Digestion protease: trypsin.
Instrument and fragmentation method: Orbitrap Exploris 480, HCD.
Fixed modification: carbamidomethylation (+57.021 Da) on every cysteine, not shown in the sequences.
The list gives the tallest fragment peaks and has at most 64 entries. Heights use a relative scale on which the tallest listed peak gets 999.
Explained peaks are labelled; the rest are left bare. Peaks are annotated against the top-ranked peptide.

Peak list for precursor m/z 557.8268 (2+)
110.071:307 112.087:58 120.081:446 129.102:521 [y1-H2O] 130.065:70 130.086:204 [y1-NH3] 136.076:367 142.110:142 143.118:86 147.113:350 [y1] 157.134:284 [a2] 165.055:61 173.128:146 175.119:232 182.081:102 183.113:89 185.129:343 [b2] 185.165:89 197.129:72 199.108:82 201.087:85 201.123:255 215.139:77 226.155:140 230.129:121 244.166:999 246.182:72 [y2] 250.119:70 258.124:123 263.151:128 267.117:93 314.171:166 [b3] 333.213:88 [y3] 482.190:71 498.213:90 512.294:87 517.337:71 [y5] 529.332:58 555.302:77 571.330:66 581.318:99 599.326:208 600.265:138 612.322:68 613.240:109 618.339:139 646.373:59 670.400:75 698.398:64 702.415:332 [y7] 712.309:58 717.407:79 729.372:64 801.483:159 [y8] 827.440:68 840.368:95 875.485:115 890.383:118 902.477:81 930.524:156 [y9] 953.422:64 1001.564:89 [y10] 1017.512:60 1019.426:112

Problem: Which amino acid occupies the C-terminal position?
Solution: K, that is, lysine.

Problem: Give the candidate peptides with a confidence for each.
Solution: LAEVGQALSVK (confident, 99%)